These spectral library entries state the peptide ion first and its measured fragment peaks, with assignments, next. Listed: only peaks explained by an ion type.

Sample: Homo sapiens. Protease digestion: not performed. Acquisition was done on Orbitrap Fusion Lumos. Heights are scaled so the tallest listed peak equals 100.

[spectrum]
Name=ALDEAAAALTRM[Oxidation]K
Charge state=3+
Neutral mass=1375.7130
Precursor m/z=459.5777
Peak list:
129.102 : 68 y1-H2O
157.133 : 82 a2
185.128 : 23 b2
316.113 : 22 internal-DEA
387.150 : 11 internal-DEAA
439.248 : 10 y8 2+
551.297 : 12 y4
664.377 : 24 y5
671.419 : 15 y6-CH4SO
742.456 : 12 y7-CH4SO
806.453 : 35 y7
877.491 : 22 y8
948.526 : 33 y9
1077.568 : 16 y10
1128.600 : 25 y11-CH4SO
1192.596 : 100 y11
1305.684 : 16 y12
Assignment confidence: 99%